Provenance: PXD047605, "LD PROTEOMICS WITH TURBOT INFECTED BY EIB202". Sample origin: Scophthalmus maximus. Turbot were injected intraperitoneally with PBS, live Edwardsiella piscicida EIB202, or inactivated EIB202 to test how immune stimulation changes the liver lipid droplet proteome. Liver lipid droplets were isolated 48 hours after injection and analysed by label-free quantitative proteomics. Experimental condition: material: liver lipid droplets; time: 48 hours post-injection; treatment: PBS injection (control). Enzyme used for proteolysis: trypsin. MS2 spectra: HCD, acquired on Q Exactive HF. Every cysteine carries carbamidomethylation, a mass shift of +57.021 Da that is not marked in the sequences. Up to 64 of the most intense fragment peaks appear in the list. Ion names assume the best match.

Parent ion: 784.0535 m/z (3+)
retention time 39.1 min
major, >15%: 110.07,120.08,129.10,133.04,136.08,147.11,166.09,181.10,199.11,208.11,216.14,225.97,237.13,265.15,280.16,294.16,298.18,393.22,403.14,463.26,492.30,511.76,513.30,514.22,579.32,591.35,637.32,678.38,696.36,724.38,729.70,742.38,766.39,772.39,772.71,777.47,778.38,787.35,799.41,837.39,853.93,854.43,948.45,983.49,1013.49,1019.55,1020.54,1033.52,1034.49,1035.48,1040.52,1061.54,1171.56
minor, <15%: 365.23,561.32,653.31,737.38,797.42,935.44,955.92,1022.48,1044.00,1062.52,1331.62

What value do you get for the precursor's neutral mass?
M = (m/z − 1.00728) × 3 = 2349.139 Da.

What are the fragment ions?
166.09 is y1; 265.15 is y2; 463.26 is y4; 591.35 is y5; 678.38 is y6; 1019.55 is y9; 237.13 is b2; 294.16 is b3; 393.22 is b4; 492.30 is b5; 579.32 is b6; 742.38 is b7; 799.41 is b8; 983.49 is b10; 1040.52 is b11; 1171.56 is b12; 787.35 is b15(2+); 561.32 is b6-H2O; 724.38 is b7-H2O; 511.76 is b11-H2O(2+); 935.44 is b18-H2O(2+); 1034.49 is b20-H2O(2+); 365.23 is a4; 778.38 is prec-NH3(3+); 181.10 is int. PT-H2O; 199.11 is int. PT; 216.14 is int. SK; 280.16 is int. PTV-H2O; 298.18 is int. PTV; 403.14 is int. CNQ; 110.07 is immonium H; 120.08 is immonium F; 133.04 is immonium C(cam); 136.08 is immonium Y

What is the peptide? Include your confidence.
VHGVVSYGPSGMCNQVSKPTVF - 0.99

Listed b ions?
b2, b3, b4, b5, b6, b7, b8, b10, b11, b12 and b15.

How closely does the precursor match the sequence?
Calculated m/z 784.0488 implies an error of +6.0 ppm.

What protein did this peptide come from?
Putative elastase-1-like isoform 2 (SMAX5B_001688, A0A2U9CWS8), residues 233 to 254; it is shared, with other genes numbering 1.

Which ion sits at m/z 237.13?
mz=237.13; ion=b2; description=the first 2 residues (VH), charge 1+